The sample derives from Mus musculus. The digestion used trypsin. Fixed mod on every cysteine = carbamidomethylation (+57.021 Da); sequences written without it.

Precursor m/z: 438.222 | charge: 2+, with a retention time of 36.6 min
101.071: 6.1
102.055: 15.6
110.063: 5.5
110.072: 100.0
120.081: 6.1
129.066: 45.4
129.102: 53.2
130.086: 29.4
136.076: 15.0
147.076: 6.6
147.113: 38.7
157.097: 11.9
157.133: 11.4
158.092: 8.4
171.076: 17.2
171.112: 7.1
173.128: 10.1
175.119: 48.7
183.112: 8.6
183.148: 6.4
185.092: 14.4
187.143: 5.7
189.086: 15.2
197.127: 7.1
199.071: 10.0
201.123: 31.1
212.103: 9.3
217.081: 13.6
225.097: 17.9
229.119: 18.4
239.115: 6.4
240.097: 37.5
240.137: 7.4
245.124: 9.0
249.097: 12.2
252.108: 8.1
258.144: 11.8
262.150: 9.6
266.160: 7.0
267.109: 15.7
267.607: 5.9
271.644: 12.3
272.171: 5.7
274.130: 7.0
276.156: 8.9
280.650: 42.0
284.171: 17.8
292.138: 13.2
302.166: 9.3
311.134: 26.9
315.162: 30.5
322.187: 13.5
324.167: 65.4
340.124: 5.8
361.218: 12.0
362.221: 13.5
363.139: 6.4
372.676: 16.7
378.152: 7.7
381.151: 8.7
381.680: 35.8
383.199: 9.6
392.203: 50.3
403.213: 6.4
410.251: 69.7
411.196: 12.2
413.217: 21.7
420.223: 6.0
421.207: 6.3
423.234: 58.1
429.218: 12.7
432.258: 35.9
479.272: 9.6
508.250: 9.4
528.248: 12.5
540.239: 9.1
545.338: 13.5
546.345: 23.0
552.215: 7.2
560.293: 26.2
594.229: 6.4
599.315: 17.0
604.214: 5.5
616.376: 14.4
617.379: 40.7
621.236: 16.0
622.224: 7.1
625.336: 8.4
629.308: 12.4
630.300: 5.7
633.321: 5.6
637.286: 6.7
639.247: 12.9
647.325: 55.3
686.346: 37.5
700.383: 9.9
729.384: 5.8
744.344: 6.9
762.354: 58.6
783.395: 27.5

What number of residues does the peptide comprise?
The peptide is 7 residues long.

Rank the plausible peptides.
LDSHTFR (prob. 99%)

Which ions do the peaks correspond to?
110.072  Imm-H
120.081  Imm-F
158.092  y1-NH3
175.119  y1
201.123  a2
229.119  b2
271.644  y4-H2O++
280.650  y4++
315.162  y5-H2O++
322.187  y2
324.167  y5++
340.124  internal DSH
372.676  y6-H2O++
381.680  y6++
423.234  y3
429.218  parent-H2O++
560.293  y4
630.300  y5-NH3
647.325  y5
744.344  y6-H2O
762.354  y6
Further peaks fit a co-eluting peptide: DQHNGSLTDPSSVHEK [z=4] - y1 147.113, y2 276.156, b3 381.151, y3 413.217, b5 552.215, y5 599.315, b6 639.247, y6 686.346, y7 783.395